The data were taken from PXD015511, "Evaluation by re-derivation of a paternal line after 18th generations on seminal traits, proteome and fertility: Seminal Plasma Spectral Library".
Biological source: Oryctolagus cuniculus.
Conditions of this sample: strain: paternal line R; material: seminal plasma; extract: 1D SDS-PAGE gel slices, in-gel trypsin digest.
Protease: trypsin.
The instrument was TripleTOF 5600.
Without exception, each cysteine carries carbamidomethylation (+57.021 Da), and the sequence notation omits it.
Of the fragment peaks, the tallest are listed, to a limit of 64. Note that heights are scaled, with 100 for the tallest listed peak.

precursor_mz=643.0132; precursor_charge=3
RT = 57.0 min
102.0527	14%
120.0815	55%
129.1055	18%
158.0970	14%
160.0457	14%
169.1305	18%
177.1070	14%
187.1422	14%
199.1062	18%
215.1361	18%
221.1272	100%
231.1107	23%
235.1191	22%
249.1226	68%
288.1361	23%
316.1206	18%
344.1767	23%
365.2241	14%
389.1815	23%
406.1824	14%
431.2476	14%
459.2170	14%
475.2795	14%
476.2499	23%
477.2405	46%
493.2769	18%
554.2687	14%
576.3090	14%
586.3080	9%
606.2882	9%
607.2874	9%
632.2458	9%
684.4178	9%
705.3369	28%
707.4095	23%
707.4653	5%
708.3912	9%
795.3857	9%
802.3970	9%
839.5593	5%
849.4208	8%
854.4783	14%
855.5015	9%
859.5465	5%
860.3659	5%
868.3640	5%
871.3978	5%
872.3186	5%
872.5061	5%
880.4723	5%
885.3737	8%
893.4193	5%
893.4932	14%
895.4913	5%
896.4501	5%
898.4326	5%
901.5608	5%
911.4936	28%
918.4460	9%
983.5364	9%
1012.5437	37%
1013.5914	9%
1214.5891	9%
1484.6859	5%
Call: TFLDVEPITGFTLQFAK
ID confidence: 0.99
Chemical formula: C92H139N19O26
Error: +2.0 ppm
Matched intensity: 51%
Neutral mass: 1926.018 Da
Residues the ladder does not order: T1-F2, L3-D4, T12-L13, F15-K17
Matched peaks: 120.0815 is immonium F | 221.1272 is a2 | 231.1107 is b2-H2O | 249.1226 is b2 | 365.2241 is y3 | 459.2170 is b4-H2O | 476.2499 is y4-NH3 | 477.2405 is b4 | 493.2769 is y4 | 576.3090 is b5 | 705.3369 is b6 | 707.4095 is y6 | 802.3970 is b7 | 854.4783 is y7 | 893.4932 is y8-H2O | 911.4936 is y8 | 1012.5437 is y9